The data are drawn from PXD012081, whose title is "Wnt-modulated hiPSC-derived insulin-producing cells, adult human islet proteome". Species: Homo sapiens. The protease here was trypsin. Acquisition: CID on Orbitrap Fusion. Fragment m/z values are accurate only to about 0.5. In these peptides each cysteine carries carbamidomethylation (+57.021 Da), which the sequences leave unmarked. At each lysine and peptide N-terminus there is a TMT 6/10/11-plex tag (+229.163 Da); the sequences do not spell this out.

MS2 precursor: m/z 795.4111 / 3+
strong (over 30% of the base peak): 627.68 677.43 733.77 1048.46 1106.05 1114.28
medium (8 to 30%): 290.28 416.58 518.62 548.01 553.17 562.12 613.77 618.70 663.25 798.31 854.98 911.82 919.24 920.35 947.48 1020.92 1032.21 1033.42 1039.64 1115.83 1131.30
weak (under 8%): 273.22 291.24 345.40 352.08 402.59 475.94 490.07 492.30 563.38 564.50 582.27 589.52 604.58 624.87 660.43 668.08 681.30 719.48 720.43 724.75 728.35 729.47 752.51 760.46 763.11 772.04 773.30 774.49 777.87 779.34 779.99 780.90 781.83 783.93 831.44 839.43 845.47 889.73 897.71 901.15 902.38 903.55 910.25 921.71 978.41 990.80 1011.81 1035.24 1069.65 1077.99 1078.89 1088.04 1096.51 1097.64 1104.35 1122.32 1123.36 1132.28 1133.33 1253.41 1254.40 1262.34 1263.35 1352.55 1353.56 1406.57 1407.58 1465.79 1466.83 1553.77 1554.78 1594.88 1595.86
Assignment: DKEFGSMVLELNASDDR (0.99)
Modified residues: only the fixed ones
Error: +0.8 ppm
Intensity explained: 46%
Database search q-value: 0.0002
Precursor neutral mass: 2383.211 Da
Residues the ladder does not order: K2-E3, L11-N12
Fragment ions: {"290.28": "y2", "416.58": "b3++", "492.30": "y4", "518.62": "b5++", "562.12": "b6++", "563.38": "y5", "564.50": "y5 M+1", "627.68": "b7++", "733.77": "b9++", "773.30": "y7-NH3", "798.31": "b10++", "831.44": "b3", "911.82": "b12++", "919.24": "y8", "920.35": "y8 M+1", "947.48": "b13++", "990.80": "b14++", "1020.92": "y16++", "1048.46": "b15++", "1106.05": "b16++", "1352.55": "b8", "1406.57": "y13", "1407.58": "y13 M+1", "1465.79": "b9", "1466.83": "b9 M+1", "1594.88": "b10", "1595.86": "b10 M+1"}